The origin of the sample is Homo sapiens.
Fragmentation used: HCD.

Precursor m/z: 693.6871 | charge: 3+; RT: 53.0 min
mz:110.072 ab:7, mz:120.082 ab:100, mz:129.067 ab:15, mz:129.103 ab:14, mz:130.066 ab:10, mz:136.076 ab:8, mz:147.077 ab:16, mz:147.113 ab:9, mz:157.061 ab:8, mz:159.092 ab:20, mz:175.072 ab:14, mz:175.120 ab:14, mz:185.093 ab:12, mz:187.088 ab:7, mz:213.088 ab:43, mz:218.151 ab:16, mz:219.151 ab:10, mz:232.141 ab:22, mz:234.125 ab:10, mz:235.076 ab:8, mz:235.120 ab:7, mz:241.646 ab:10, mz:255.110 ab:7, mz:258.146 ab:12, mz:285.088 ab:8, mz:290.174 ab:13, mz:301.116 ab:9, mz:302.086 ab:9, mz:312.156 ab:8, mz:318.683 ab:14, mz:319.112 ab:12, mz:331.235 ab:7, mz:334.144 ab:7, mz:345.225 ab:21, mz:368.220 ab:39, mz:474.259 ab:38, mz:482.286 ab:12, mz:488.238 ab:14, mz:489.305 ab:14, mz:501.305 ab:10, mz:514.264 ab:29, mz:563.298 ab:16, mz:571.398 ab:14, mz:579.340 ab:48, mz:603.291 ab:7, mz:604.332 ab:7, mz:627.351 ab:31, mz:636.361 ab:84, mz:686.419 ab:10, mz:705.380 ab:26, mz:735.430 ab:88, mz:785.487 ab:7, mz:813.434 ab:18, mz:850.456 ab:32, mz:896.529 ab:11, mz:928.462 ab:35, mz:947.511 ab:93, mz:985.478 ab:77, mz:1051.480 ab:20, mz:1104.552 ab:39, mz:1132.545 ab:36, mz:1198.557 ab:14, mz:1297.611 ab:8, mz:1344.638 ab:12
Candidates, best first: {"DRLEIWDGFPDVGPHIGR": 0.99}
Formula: C94H139N27O27
Precursor error: +2.9 ppm
Intensity explained: 73%
Organism: Homo sapiens
Explained peaks: {"y1": 175.120, "y2": 232.141, "y3": 345.225, "y4": 482.286, "y4 2+": 241.646, "y5": 579.340, "y5 2+": 290.174, "y6": 636.361, "y6 2+": 318.683, "y7": 735.430, "y7 2+": 368.220, "y8": 850.456, "y9": 947.511, "y9 2+": 474.259, "b4": 514.264, "b5": 627.351, "b6": 813.434, "b7": 928.462, "b8": 985.478, "b9": 1132.545, "b11": 1344.638, "b2-NH3": 255.110, "a9": 1104.552, "internal PD-CO": 185.093, "internal PD": 213.088, "internal PH": 235.120, "internal PDV": 312.156, "internal PDVGPH": 603.291, "immonium H": 110.072, "immonium F": 120.082, "immonium W": 159.092}